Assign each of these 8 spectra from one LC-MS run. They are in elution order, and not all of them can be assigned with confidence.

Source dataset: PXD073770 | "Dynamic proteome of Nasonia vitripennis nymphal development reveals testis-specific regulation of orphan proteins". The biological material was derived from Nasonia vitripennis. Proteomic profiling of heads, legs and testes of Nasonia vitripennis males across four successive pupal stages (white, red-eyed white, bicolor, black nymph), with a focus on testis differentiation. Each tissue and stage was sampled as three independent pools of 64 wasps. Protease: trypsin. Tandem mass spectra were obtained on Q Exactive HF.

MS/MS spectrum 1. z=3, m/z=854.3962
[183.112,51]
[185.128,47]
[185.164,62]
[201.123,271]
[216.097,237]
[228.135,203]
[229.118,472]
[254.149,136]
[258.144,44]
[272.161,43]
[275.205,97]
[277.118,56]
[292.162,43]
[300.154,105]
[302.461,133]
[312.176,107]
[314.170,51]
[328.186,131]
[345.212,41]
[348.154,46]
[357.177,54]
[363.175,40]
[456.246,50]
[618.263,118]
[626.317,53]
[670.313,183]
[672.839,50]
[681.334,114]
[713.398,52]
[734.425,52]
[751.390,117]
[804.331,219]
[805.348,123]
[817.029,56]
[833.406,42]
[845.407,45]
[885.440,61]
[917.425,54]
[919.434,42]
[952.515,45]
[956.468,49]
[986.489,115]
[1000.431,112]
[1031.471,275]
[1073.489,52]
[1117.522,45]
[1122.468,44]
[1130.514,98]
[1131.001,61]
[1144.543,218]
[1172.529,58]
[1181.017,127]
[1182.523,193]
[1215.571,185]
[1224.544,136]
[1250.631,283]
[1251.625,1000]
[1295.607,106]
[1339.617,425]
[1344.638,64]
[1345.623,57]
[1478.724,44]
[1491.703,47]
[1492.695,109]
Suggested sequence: LSTDSFFFKGEYMTGDQFYKK plus a sodium ion in place of a proton (+21.982 Da), site not determined
Chance of being right: 0.40
Could also be: none of these, probability 0.60
Annotation:
[183.112,51] b2-H2O
[185.128,47] ?
[185.164,62] ?
[201.123,271] b2
[216.097,237] ?
[228.135,203] ?
[229.118,472] ?
[254.149,136] ?
[258.144,44] ?
[272.161,43] ?
[275.205,97] y2
[277.118,56] ?
[292.162,43] ?
[300.154,105] ?
[302.461,133] ?
[312.176,107] ?
[314.170,51] ?
[328.186,131] ?
[345.212,41] ?
[348.154,46] ?
[357.177,54] ?
[363.175,40] ?
[456.246,50] ?
[618.263,118] ?
[626.317,53] ?
[670.313,183] ?
[672.839,50] ?
[681.334,114] ?
[713.398,52] y5
[734.425,52] ?
[751.390,117] ?
[804.331,219] ?
[805.348,123] ?
[817.029,56] ?
[833.406,42] ?
[845.407,45] ?
[885.440,61] y7
[917.425,54] ?
[919.434,42] ?
[952.515,45] ?
[956.468,49] ?
[986.489,115] y8
[1000.431,112] ?
[1031.471,275] ?
[1073.489,52] ?
[1117.522,45] y9
[1122.468,44] ?
[1130.514,98] y18 2+
[1131.001,61] ?
[1144.543,218] ?
[1172.529,58] y19-NH3 2+
[1181.017,127] y19 2+
[1182.523,193] ?
[1215.571,185] ?
[1224.544,136] y20 2+
[1250.631,283] ?
[1251.625,1000] ?
[1295.607,106] ?
[1339.617,425] ?
[1344.638,64] ?
[1345.623,57] ?
[1478.724,44] ?
[1491.703,47] ?
[1492.695,109] ?

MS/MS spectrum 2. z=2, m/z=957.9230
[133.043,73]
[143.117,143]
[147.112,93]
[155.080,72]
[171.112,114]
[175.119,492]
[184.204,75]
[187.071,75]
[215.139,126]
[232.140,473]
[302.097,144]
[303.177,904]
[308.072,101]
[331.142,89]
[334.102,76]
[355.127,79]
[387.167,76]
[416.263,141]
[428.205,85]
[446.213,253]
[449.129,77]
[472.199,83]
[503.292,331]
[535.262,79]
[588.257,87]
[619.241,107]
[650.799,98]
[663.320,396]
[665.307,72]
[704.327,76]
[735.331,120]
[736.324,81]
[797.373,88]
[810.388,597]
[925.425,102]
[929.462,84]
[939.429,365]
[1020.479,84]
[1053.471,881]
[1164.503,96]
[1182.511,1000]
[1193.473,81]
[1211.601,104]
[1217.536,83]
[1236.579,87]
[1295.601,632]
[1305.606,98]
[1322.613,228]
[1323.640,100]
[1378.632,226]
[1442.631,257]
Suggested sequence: VADGEM(+15.99)LENEFC(+57.02)SIAGR isolated at M+1
Chance of being right: 0.99
Molecular formula: C78H124N22O30S2; Calculated monoisotopic mass: 1912.8295 Da
Annotation:
[133.043,73] imm(C(cam))
[143.117,143] a2
[147.112,93] ?
[155.080,72] ?
[171.112,114] b2
[175.119,492] y1
[184.204,75] ?
[187.071,75] internal AD
[215.139,126] ?
[232.140,473] y2
[302.097,144] internal DGE
[303.177,904] y3
[308.072,101] ?
[331.142,89] ?
[334.102,76] ?
[355.127,79] ?
[387.167,76] ?
[416.263,141] y4
[428.205,85] ?
[446.213,253] ?
[449.129,77] internal DGEM(+15.99)
[472.199,83] b5
[503.292,331] y5
[535.262,79] ?
[588.257,87] ?
[619.241,107] b6
[650.799,98] ?
[663.320,396] y6
[665.307,72] ?
[704.327,76] ?
[735.331,120] ?
[736.324,81] ?
[797.373,88] ?
[810.388,597] y7
[925.425,102] p-CH4SO 2+
[929.462,84] ?
[939.429,365] y8
[1020.479,84] ?
[1053.471,881] y9
[1164.503,96] y10-H2O
[1182.511,1000] y10
[1193.473,81] ?
[1211.601,104] ?
[1217.536,83] ?
[1236.579,87] ?
[1295.601,632] y11
[1305.606,98] ?
[1322.613,228] ?
[1323.640,100] ?
[1378.632,226] y12-CH4SO
[1442.631,257] y12

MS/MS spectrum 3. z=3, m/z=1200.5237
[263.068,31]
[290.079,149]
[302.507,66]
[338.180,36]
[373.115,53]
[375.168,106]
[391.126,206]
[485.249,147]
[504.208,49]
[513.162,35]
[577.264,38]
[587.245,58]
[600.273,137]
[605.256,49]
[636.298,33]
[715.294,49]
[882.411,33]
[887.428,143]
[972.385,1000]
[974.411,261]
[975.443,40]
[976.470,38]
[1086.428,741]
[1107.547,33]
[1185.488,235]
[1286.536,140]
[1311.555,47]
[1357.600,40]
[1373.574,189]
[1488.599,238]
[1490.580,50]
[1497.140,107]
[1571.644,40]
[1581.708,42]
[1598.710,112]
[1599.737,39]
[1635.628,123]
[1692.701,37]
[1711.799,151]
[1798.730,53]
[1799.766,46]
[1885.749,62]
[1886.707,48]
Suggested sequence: TIC(+57.02)ETPGC(+57.02)IHAASSILSYM(+15.99)DSTVNPC(+57.02)DDFYR isolated at M+3
Chance of being right: 0.99
Molecular formula: C151H230N40O54S4; Calculated monoisotopic mass: 3595.5364 Da
Annotation:
[263.068,31] internal M(+15.99)D
[290.079,149] internal C(+57.02)E
[302.507,66] ?
[338.180,36] y2
[373.115,53] internal PC(+57.02)D
[375.168,106] b3
[391.126,206] internal C(+57.02)ET
[485.249,147] y3
[504.208,49] b4
[513.162,35] internal SYM(+15.99)D
[577.264,38] a5
[587.245,58] b5-H2O
[600.273,137] y4
[605.256,49] b5
[636.298,33] ?
[715.294,49] y5
[882.411,33] ?
[887.428,143] ?
[972.385,1000] y7
[974.411,261] ?
[975.443,40] ?
[976.470,38] ?
[1086.428,741] y8
[1107.547,33] ?
[1185.488,235] y9
[1286.536,140] y10
[1311.555,47] b12
[1357.600,40] ?
[1373.574,189] y11
[1488.599,238] y12
[1490.580,50] ?
[1497.140,107] ?
[1571.644,40] ?
[1581.708,42] ?
[1598.710,112] b15
[1599.737,39] ?
[1635.628,123] y13
[1692.701,37] ?
[1711.799,151] b16
[1798.730,53] ?
[1799.766,46] ?
[1885.749,62] y15
[1886.707,48] ?

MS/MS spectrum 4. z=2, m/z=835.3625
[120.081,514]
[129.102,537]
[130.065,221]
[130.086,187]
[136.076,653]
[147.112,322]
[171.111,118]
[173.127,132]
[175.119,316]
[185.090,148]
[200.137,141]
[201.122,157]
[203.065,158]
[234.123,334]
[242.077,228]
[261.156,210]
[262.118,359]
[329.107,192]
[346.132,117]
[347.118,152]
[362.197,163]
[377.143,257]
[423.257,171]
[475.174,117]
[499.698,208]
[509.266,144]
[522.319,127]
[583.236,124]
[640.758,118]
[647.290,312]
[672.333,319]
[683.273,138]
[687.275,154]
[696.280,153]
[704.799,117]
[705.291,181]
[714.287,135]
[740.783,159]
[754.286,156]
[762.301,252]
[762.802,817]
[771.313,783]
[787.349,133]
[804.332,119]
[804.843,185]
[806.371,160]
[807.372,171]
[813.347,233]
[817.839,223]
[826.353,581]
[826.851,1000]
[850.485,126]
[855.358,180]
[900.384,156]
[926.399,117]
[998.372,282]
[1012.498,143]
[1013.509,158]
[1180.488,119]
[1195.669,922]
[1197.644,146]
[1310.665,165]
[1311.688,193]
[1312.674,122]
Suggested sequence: no reliable match

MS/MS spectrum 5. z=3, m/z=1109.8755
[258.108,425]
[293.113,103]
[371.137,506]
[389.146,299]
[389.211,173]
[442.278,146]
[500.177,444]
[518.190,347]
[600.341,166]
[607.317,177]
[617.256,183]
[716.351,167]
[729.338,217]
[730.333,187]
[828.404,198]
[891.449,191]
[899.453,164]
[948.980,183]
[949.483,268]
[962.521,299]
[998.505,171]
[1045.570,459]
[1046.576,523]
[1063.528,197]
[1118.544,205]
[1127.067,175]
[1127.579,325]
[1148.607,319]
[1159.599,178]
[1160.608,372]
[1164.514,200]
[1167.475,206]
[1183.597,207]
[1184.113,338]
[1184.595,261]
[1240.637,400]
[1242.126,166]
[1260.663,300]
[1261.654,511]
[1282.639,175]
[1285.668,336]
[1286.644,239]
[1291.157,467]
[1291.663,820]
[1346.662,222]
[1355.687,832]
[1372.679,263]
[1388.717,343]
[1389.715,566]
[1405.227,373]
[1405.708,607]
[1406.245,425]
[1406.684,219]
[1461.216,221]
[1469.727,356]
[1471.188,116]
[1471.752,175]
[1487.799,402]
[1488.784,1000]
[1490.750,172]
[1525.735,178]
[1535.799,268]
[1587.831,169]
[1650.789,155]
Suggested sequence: EMQEVETNLQEVVFDHLHSVAYQGTPLGR isolated at M+1
Chance of being right: 0.99
Molecular formula: C145H224N40O48S; Calculated monoisotopic mass: 3325.6037 Da
Annotation:
[258.108,425] ?
[293.113,103] ?
[371.137,506] b3-H2O
[389.146,299] b3
[389.211,173] ?
[442.278,146] y4
[500.177,444] b4-H2O
[518.190,347] b4
[600.341,166] y6
[607.317,177] ?
[617.256,183] b5
[716.351,167] ?
[729.338,217] ?
[730.333,187] ?
[828.404,198] ?
[891.449,191] ?
[899.453,164] y16 2+
[948.980,183] y17 2+
[949.483,268] y17 2+ iso1
[962.521,299] y9
[998.505,171] y18 2+
[1045.570,459] ?
[1046.576,523] ?
[1063.528,197] ?
[1118.544,205] y20-NH3 2+
[1127.067,175] y20 2+
[1127.579,325] ?
[1148.607,319] y11
[1159.599,178] ?
[1160.608,372] ?
[1164.514,200] ?
[1167.475,206] ?
[1183.597,207] y21 2+
[1184.113,338] ?
[1184.595,261] ?
[1240.637,400] y22 2+
[1242.126,166] ?
[1260.663,300] ?
[1261.654,511] ?
[1282.639,175] y23-NH3 2+
[1285.668,336] y12
[1286.644,239] ?
[1291.157,467] y23 2+
[1291.663,820] y23 2+ iso1
[1346.662,222] y24-H2O 2+
[1355.687,832] y24 2+
[1372.679,263] ?
[1388.717,343] ?
[1389.715,566] ?
[1405.227,373] y25 2+
[1405.708,607] ?
[1406.245,425] ?
[1406.684,219] ?
[1461.216,221] y26-NH3 2+
[1469.727,356] y26 2+
[1471.188,116] ?
[1471.752,175] ?
[1487.799,402] ?
[1488.784,1000] ?
[1490.750,172] ?
[1525.735,178] ?
[1535.799,268] y14
[1587.831,169] ?
[1650.789,155] ?

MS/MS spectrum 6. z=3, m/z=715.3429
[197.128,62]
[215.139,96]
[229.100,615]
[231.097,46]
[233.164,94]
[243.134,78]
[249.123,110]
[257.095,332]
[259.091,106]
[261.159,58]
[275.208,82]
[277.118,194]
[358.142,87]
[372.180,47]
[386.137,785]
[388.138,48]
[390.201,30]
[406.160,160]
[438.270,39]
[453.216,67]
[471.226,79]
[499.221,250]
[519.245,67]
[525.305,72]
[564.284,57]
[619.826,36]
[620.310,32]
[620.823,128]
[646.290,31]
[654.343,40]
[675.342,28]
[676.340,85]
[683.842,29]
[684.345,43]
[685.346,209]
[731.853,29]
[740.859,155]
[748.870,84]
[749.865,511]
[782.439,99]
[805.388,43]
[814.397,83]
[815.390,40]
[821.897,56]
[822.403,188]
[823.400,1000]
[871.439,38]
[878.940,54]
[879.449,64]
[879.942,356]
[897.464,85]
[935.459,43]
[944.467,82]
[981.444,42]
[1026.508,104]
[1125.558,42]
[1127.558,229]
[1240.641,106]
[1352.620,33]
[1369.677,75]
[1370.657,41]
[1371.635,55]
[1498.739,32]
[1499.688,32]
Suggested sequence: C(+39.99)LELFEELTEDKESYKK
Chance of being right: 0.75
Could also be: none of these, probability 0.25
Annotation:
[197.128,62] internal LT-H2O
[215.139,96] internal LT
[229.100,615] a2
[231.097,46] internal TE
[233.164,94] internal LF-CO
[243.134,78] internal LE
[249.123,110] internal FE-CO
[257.095,332] b2
[259.091,106] internal EE
[261.159,58] internal LF
[275.208,82] y2
[277.118,194] internal FE
[358.142,87] a3
[372.180,47] ?
[386.137,785] b3
[388.138,48] ?
[390.201,30] internal ELF
[406.160,160] internal FEE
[438.270,39] y3
[453.216,67] ?
[471.226,79] a4
[499.221,250] b4
[519.245,67] internal ELFE
[525.305,72] y4
[564.284,57] y9 2+
[619.826,36] ?
[620.310,32] ?
[620.823,128] y10 2+
[646.290,31] b5
[654.343,40] y5
[675.342,28] ?
[676.340,85] y11-H2O 2+
[683.842,29] ?
[684.345,43] ?
[685.346,209] y11 2+
[731.853,29] ?
[740.859,155] y12-H2O 2+
[748.870,84] ?
[749.865,511] y12 2+
[782.439,99] y6
[805.388,43] ?
[814.397,83] y13-H2O 2+
[815.390,40] ?
[821.897,56] ?
[822.403,188] ?
[823.400,1000] y13 2+
[871.439,38] ?
[878.940,54] ?
[879.449,64] y7-H2O
[879.942,356] y14 2+
[897.464,85] y7
[935.459,43] y15-H2O 2+
[944.467,82] y15 2+
[981.444,42] ?
[1026.508,104] y8
[1125.558,42] ?
[1127.558,229] y9
[1240.641,106] y10
[1352.620,33] ?
[1369.677,75] y11
[1370.657,41] ?
[1371.635,55] ?
[1498.739,32] ?
[1499.688,32] ?

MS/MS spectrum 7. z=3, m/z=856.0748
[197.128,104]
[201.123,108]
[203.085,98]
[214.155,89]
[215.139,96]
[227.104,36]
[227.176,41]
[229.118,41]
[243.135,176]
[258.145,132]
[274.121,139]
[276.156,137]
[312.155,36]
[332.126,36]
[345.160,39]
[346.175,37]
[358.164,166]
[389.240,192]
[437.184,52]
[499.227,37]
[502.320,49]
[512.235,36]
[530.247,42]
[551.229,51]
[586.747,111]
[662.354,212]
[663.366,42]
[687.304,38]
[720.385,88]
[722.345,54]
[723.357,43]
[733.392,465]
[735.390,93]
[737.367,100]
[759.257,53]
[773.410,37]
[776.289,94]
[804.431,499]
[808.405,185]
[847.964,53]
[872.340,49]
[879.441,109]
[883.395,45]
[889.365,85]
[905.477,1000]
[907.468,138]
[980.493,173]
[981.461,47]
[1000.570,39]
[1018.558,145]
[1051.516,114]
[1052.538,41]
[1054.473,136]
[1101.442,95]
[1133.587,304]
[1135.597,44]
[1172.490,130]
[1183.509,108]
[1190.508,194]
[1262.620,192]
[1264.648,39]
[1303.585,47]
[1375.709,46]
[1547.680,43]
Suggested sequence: AMESNNELETALEDITAAC(+57.02)ILEK isolated at M+1
Chance of being right: 0.99
Molecular formula: C106H177N27O42S2; Calculated monoisotopic mass: 2564.1986 Da
Annotation:
[197.128,104] internal IT-H2O
[201.123,108] internal DI-CO
[203.085,98] b2
[214.155,89] ?
[215.139,96] internal IT
[227.104,36] ?
[227.176,41] internal IL
[229.118,41] internal DI
[243.135,176] internal EL
[258.145,132] y2-H2O
[274.121,139] internal C(+57.02)I
[276.156,137] y2
[312.155,36] ?
[332.126,36] b3
[345.160,39] internal AC(+57.02)I
[346.175,37] ?
[358.164,166] internal LED
[389.240,192] y3
[437.184,52] ?
[499.227,37] ?
[502.320,49] y4
[512.235,36] ?
[530.247,42] ?
[551.229,51] ?
[586.747,111] ?
[662.354,212] y5
[663.366,42] ?
[687.304,38] ?
[720.385,88] ?
[722.345,54] ?
[723.357,43] ?
[733.392,465] y6
[735.390,93] ?
[737.367,100] ?
[759.257,53] b7-NH3
[773.410,37] ?
[776.289,94] b7
[804.431,499] y7
[808.405,185] ?
[847.964,53] ?
[872.340,49] b8-NH3
[879.441,109] ?
[883.395,45] ?
[889.365,85] b8
[905.477,1000] y8
[907.468,138] ?
[980.493,173] ?
[981.461,47] ?
[1000.570,39] ?
[1018.558,145] y9
[1051.516,114] ?
[1052.538,41] ?
[1054.473,136] ?
[1101.442,95] b10-H2O
[1133.587,304] y10
[1135.597,44] ?
[1172.490,130] b11-H2O
[1183.509,108] ?
[1190.508,194] b11
[1262.620,192] y11
[1264.648,39] ?
[1303.585,47] b12
[1375.709,46] y12
[1547.680,43] ?

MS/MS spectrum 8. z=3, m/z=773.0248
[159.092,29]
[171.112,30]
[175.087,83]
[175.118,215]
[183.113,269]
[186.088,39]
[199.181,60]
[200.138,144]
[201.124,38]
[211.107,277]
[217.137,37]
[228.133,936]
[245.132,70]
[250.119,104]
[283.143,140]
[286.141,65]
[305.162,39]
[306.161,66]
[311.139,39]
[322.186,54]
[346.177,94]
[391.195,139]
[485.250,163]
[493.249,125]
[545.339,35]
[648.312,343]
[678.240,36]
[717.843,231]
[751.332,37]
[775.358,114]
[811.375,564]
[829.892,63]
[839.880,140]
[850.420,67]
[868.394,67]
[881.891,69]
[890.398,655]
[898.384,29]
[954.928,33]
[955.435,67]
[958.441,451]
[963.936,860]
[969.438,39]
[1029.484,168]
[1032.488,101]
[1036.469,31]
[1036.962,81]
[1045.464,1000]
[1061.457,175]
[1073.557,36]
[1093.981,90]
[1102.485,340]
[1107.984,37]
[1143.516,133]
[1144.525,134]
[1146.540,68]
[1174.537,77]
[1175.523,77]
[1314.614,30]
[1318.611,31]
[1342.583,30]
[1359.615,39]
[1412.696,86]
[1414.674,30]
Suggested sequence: LNYFTEDVGLNAFYYYFR and a sodium ion in place of a proton (+21.982 Da), position not fixed by the fragments
Chance of being right: 0.90
Annotation:
[159.092,29] ?
[171.112,30] internal GL
[175.087,83] ?
[175.118,215] y1
[183.113,269] ?
[186.088,39] internal NA
[199.181,60] ?
[200.138,144] a2
[201.124,38] ?
[211.107,277] b2-NH3
[217.137,37] ?
[228.133,936] b2
[245.132,70] ?
[250.119,104] ?
[283.143,140] internal YF-CO
[286.141,65] ?
[305.162,39] y2-NH3
[306.161,66] ?
[311.139,39] internal YF
[322.186,54] y2
[346.177,94] ?
[391.195,139] b3
[485.250,163] y3
[493.249,125] ?
[545.339,35] ?
[648.312,343] y4
[678.240,36] ?
[717.843,231] ?
[751.332,37] b6-NH3
[775.358,114] y12 2+
[811.375,564] y5
[829.892,63] ?
[839.880,140] y13 2+
[850.420,67] ?
[868.394,67] ?
[881.891,69] y14-NH3 2+
[890.398,655] y14 2+
[898.384,29] ?
[954.928,33] y15-H2O 2+
[955.435,67] y15-H2O 2+ iso1
[958.441,451] y6
[963.936,860] y15 2+
[969.438,39] ?
[1029.484,168] y7
[1032.488,101] ?
[1036.469,31] y16-H2O 2+
[1036.962,81] y16-NH3 2+
[1045.464,1000] y16 2+
[1061.457,175] b9
[1073.557,36] ?
[1093.981,90] y17-NH3 2+
[1102.485,340] y17 2+
[1107.984,37] ?
[1143.516,133] y8
[1144.525,134] y8 iso1
[1146.540,68] a10
[1174.537,77] b10
[1175.523,77] ?
[1314.614,30] ?
[1318.611,31] ?
[1342.583,30] b12-NH3
[1359.615,39] b12
[1412.696,86] y11
[1414.674,30] ?